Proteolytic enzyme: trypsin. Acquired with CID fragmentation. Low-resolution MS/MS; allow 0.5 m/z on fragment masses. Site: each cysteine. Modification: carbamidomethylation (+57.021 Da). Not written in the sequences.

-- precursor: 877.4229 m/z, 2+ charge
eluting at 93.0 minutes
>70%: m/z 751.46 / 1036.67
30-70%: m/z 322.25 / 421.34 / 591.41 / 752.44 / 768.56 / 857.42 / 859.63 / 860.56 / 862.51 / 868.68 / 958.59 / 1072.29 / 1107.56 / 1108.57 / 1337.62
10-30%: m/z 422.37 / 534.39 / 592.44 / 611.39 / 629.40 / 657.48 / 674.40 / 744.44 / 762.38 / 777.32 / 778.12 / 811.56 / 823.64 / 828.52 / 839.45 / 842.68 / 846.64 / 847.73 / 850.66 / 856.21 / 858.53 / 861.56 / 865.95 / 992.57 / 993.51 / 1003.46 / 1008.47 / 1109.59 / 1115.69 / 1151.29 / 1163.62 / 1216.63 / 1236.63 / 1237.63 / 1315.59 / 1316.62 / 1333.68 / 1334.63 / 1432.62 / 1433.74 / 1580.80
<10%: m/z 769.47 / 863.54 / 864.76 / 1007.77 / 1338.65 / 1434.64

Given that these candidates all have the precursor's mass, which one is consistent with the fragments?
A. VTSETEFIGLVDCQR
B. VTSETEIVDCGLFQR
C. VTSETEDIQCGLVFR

Choice C, VTSETEDIQCGLVFR. Matched b and y ions stand at 5 for A, 5 for B and 15 for C.

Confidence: 99%
Labelled peaks:
751.46  y6
421.34  y3
868.68  p-H2O++
1107.56  y9
862.51  y7-NH3
591.41  y5
322.25  y2
1108.57  y9 13C
752.44  y6 13C
857.42  b8-H2O
1337.62  y11
1432.62  b13
1333.68  b12
1236.63  y10
762.38  b7
1433.74  b13 13C
992.57  y8
1334.63  b12 13C
1237.63  y10 13C
1003.46  b9
422.37  y3 13C
592.44  y5 13C
1315.59  b12-H2O
534.39  y4
744.44  b7-H2O
1163.62  b10
629.40  b6-H2O
858.53  b8-H2O 13C
863.54  y7-NH3 13C
1338.65  y11 13C